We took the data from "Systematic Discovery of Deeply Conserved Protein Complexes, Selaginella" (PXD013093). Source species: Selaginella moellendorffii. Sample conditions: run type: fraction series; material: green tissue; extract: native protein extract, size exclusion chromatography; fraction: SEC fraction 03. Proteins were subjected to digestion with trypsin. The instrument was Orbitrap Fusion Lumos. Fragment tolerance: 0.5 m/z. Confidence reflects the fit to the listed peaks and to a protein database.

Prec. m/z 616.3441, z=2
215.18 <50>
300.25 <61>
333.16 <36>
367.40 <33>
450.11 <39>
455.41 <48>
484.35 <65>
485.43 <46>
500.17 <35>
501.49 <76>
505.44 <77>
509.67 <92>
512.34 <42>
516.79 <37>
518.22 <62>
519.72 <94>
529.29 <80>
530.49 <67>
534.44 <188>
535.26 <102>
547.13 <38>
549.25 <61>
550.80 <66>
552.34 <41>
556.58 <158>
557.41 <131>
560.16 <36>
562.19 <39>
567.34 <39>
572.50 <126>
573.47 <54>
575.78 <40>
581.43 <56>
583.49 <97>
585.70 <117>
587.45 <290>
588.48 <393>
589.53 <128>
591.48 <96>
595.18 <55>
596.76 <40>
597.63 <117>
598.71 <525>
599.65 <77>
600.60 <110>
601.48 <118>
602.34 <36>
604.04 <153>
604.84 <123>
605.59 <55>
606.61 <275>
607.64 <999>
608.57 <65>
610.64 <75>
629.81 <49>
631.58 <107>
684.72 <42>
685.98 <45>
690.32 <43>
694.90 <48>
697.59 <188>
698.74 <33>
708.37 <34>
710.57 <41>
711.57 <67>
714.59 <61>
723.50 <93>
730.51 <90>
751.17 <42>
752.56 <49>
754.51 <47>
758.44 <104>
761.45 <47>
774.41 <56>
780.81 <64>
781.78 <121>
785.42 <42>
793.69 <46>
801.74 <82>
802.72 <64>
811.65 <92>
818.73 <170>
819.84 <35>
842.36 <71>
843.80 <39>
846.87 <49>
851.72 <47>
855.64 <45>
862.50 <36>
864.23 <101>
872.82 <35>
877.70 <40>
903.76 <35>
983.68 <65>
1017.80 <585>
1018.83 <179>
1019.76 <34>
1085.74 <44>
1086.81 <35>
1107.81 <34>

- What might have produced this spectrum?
  TLTDAVLEEIK (firm)

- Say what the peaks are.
  * 215.18 = b2
* 484.35 = b5-H2O
* 509.67 = y9++
* 583.49 = b6-H2O
* 601.48 = b6
* 602.34 = b6 M+1
* 607.64 = p-H2O++
* 631.58 = y5
* 714.59 = b7
* 730.51 = y6
* 801.74 = y7
* 1017.80 = y9
* 1018.83 = y9 M+1
* 1085.74 = b10
* 1086.81 = b10 M+1

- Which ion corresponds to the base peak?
  Peak at m/z 607.64, assigned p-H2O++: the whole peptide after loss of water.

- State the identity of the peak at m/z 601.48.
  Assignment for m/z 601.48: b6, i.e. the first 6 residues (TLTDAV), charge 1+.

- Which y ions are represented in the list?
  y5, y6, y7 and y9.